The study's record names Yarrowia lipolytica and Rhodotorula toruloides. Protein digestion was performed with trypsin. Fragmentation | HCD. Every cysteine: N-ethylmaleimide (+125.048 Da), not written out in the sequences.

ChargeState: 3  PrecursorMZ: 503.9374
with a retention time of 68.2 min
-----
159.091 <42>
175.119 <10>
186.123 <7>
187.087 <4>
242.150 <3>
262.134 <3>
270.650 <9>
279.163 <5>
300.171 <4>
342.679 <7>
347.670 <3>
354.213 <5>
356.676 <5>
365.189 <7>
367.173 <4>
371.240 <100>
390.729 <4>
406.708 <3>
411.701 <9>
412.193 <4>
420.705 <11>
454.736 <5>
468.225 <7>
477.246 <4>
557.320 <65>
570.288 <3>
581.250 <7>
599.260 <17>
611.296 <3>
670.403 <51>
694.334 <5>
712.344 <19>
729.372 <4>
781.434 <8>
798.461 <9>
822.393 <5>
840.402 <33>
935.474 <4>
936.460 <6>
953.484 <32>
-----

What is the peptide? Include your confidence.
TQHTMLQLWPVR
Match confidence: almost certain
Lower-ranked matches: none in contention

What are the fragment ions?
  371.24 y3
  557.32 y4
  670.40 y5
  159.09 Imm-W
  840.40 b7
  953.48 b8
  712.34 b6
  599.26 b5
  420.71 b7^2
  175.12 y1
  411.70 b7-H2O^2
  798.46 y6
  270.65 y4-NH3^2
  781.43 y6-NH3
  581.25 b5-H2O
  186.12 y3^2
  936.46 b8-NH3
  356.68 b6^2
  279.16 y4^2
  354.21 y3-NH3
  822.39 b7-H2O
  694.33 b6-H2O
  412.19 b7-NH3^2
  477.25 b8^2
  935.47 b8-H2O
  300.17 internal LW
  367.17 b3
  242.15 internal LQ
  570.29 b9^2
  347.67 b6-H2O^2

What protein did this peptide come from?
V-type proton ATPase catalytic subunit A (Rt10032_c08g3656, A0A511KGY8, Rhodotorula toruloides), residues 202 to 213; number of other genes with the same peptide: 3.

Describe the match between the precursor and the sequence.
The mass error is -1.2 ppm, as the calculated m/z is 503.9380.

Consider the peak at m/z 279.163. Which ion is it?
Assignment for m/z 279.163: y4^2, i.e. the last 4 residues (WPVR), charge 2+.